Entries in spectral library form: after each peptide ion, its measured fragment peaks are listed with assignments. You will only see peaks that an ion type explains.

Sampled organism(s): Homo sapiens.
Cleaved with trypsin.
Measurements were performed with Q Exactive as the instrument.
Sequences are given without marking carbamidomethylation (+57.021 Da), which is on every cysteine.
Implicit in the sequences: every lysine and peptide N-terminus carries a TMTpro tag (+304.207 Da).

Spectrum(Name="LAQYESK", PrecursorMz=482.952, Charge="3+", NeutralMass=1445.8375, mz_array=np.array([305.214,418.297,451.319,489.335,538.350,589.398,617.393,649.382,667.392,752.463,780.455,830.451]), intensity_array=np.array([1287,3982,3621,4934,8032,563,10000,1396,2759,362,1509,898]), ion=["cleaved tag","b1","y1","b2","y2","a3","b3","y3-H2O","y3","a4","b4","y4"])
How sure: confident, 99%

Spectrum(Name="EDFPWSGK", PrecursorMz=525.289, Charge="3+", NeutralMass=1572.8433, mz_array=np.array([305.212,434.256,451.319,508.341,549.286,577.360,595.373,668.357,696.352,781.453]), intensity_array=np.array([376,232,894,3000,4504,196,4480,923,10000,1633]), ion=["cleaved tag","b1","y1","y2","b2","y3-H2O","y3","a3","b3","y4"])
How sure: confident, 99%

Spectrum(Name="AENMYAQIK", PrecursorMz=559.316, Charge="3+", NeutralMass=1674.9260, mz_array=np.array([451.316,505.292,564.403,591.342,619.336,675.434,692.462,722.381,750.376,763.499,913.440,984.477]), intensity_array=np.array([8301,536,3999,211,5532,1201,1383,970,10000,1493,2078,1923]), ion=["y1","b2","y2","a3","b3","y3-NH3","y3","a4","b4","y4","b5","b6"])
How sure: confident, 99%

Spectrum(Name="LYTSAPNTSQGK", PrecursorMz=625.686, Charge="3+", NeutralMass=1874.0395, mz_array=np.array([295.139,313.150,390.303,418.297,451.319,508.341,528.241,581.359,619.370,636.398,664.400,682.407,705.418,723.430,741.444,751.430,769.440,812.480,822.466,840.476,1051.573]), intensity_array=np.array([775,1688,257,959,2031,6470,335,1207,919,2223,202,1136,313,2328,284,1752,2402,816,3235,10000,967]), ion=["internal PNT-H2O","internal PNT","a1","b1","y1","y2","internal PNTSQ","b2","y3-NH3","y3","b3-H2O","b3","y4-H2O","y4","a4","b4-H2O","b4","a5","b5-H2O","b5","b7"])
How sure: confident, 99%

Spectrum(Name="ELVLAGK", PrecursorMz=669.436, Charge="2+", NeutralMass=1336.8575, mz_array=np.array([305.214,406.262,434.256,451.319,508.341,519.341,547.341,579.379,618.414,646.408,692.461,759.493,791.529,830.529,904.615]), intensity_array=np.array([1898,1068,7102,3447,8949,1188,5472,6503,902,9558,10000,7831,4187,6637,3497]), ion=["cleaved tag","a1","b1","y1","y2","a2","b2","y3","a3","b3","y4","b4","y5","b5","y6"])
How sure: confident, 99%